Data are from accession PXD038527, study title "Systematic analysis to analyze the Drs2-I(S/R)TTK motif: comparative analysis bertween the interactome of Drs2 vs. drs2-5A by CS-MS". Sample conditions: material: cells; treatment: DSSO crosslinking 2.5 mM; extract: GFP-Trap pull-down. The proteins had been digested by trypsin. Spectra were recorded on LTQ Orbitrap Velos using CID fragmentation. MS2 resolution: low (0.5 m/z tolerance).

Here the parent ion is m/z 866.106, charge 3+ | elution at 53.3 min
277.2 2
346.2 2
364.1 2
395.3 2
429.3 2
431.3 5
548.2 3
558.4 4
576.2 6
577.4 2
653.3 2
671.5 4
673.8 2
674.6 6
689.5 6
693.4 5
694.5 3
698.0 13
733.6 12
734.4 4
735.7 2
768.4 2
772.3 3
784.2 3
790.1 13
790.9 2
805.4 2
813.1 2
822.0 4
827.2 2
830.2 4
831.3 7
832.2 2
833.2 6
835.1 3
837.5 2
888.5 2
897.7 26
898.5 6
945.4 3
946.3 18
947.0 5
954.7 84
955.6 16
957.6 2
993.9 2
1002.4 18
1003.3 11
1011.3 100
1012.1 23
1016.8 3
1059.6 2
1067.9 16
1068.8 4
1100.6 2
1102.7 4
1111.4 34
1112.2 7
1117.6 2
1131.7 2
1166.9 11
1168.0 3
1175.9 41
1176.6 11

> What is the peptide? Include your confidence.
VFESLINSQLANYDTQVQDKQR, probability 99%

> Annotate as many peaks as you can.
y(3) (431.3); y(8) (1002.4); y(9) (1117.6); y(11)²⁺ (698.0); y(12)²⁺ (733.6); y(13)²⁺ (790.1); y(15)²⁺ (897.7); y(16)²⁺ (954.7); y(17)²⁺ (1011.3); y(18)²⁺ (1067.9); y(19)²⁺ (1111.4); y(20)²⁺ (1175.9); b(5) (576.2); b(10) (1131.7); y(9)-NH3 (1100.6); b(5)-H2O (558.4); b(6)-H2O (671.5); y(20)-H2O²⁺ or y(20)-NH3²⁺ (1166.9); y(8)+i (1003.3)

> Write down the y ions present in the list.
y3, y8, y9, y11, y12, y13, y15, y16, y17, y18, y19 and y20.

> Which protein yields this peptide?
Recyclin-1 (RCY1, P39531), residues 368 to 389.

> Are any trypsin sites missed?
The missed-cleavage count is 1, with no cut after K20.

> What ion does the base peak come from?
m/z 1011.3 is labelled y(17)²⁺, which refers to the last 17 residues (INSQLANYDTQVQDKQR), charge 2+.